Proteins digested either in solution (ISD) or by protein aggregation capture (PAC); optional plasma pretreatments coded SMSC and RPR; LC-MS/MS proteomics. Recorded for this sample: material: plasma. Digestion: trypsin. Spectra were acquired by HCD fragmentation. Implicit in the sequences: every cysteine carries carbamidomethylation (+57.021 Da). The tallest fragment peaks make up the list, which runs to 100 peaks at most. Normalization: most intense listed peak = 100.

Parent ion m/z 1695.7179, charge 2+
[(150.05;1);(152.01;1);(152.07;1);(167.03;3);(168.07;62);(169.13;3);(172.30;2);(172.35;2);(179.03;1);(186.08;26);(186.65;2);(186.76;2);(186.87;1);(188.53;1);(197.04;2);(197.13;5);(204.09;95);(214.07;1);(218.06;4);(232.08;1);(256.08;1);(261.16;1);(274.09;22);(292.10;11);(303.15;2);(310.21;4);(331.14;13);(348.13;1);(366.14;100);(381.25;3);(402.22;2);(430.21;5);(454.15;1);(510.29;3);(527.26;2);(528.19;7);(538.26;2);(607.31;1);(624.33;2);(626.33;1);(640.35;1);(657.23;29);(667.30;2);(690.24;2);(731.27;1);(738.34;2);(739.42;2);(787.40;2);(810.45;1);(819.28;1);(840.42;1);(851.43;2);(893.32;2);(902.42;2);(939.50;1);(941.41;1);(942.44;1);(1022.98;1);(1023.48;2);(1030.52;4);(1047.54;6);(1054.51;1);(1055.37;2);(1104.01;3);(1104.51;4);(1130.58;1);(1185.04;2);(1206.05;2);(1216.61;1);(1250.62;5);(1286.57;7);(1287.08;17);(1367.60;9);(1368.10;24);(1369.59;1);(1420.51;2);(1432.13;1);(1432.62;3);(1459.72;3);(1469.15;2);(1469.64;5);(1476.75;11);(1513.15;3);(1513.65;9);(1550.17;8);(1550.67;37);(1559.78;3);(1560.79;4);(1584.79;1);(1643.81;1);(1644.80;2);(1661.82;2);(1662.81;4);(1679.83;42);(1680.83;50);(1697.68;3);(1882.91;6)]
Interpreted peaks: 261.16 y2+ +NK, 538.26 y4+ +NY, 667.30 y5+ +E, 738.34 y6+ +A, 851.43 y7+ +L, 1047.54 y9+ +PV, 218.06 b2+ +CG, 331.14 b3+ +L, 430.21 b4+ +V, 527.26 b5+ +P, 626.33 b6+ +V, 739.42 b7+ +L, 810.45 b8+ +A, 939.50 b9+ +E, 1216.61 b11+ +NY, 1030.52 y9-NH3+, 303.15 a3+, 402.22 a4+, 168.07 HexNAc-2H2O, 186.08 HexNAc-H2O, 204.09 HexNAc, 274.09 NeuAc-H2O, 292.10 NeuAc, 366.14 HexHexNAc, 528.19 Hex2HexNAc, 657.23 HexHexNAcNeuAc, 840.42 Y1++, 1022.98 Y3++, 1104.01 Y4++, 1185.04 Y5++, 1476.75 Y0+, 1679.83 Y1+, 1882.91 Y2+, 169.13 int VP-CO, 197.13 int VP, 310.21 int LVP, 381.25 int PVLA, 510.29 int PVLAE, 624.33 int PVLAEN, 1023.48 Y3++ 13C, 1104.51 Y4++ 13C, 1680.83 Y1+ 13C
Hits: {"CGLVPVLAENYN(+1913.68)K": "90%"}
Formula: C138H224N22O73S
Precursor error: -0.0 ppm
Explained intensity: 73%
Cleavages seen: 9 of 12
Order not shown by the fragments: C1-G2, N10-Y11, N12-K13